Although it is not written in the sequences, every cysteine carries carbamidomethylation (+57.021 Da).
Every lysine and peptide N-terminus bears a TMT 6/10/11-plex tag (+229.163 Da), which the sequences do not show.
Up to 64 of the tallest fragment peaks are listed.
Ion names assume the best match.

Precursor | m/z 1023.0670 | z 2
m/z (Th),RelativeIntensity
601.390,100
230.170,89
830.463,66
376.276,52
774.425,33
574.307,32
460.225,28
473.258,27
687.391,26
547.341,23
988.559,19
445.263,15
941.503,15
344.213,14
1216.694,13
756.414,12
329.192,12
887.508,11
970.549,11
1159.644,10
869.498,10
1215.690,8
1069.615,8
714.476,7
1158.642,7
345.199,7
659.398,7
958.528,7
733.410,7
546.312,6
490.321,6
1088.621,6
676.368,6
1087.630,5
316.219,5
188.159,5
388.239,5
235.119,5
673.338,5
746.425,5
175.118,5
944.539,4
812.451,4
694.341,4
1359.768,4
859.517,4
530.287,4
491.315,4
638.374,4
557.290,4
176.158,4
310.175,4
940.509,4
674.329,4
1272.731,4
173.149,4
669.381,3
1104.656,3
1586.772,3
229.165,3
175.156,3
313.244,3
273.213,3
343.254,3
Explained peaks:
y(1) +K: 376.276
y(2) +N: 490.321
y(3) +G: 547.341
y(5) +GE: 733.410
y(6) +P: 830.463
y(7) +Q: 958.528
y(9) +TV: 1158.642
b(1) +N: 344.213
b(2) +E: 473.258
b(3) +T: 574.307
b(4) +L: 687.391
b(5) +S: 774.425
b(6) +I: 887.508
b(7) +T: 988.559
b(8) +V: 1087.630
b(9) +Q: 1215.690
y(6)-H2O: 812.451
y(7)-H2O: 940.509
y(7)-NH3: 941.503
b(4)-H2O: 669.381
b(5)-H2O: 756.414
b(6)-H2O: 869.498
b(7)-H2O: 970.549
b(8)-H2O: 1069.615
a(1): 316.219
a(2): 445.263
a(3): 546.312
a(4): 659.398
a(5): 746.425
a(6): 859.517
tag ion: 230.170
Match: NETLSITVQPGEGNK (high)
Chemical formula: C82[13C]8H151N21[15N]2O30
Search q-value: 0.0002
Protein match: Structural maintenance of chromosomes protein 6 (Smc6, Q924W5)
Residues: 970-984
Taxon: Mus musculus
Observed mass: 2044.119 Da
Residues the ladder does not order: G11-E12

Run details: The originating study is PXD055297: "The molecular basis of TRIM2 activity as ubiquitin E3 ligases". Species in the dataset: Homo sapiens and Mus musculus. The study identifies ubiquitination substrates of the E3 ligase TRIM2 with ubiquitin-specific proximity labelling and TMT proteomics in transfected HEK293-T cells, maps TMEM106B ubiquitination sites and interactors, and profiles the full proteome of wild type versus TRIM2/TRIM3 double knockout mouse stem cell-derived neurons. Proteolysis: trypsin. Peptides were fragmented with HCD.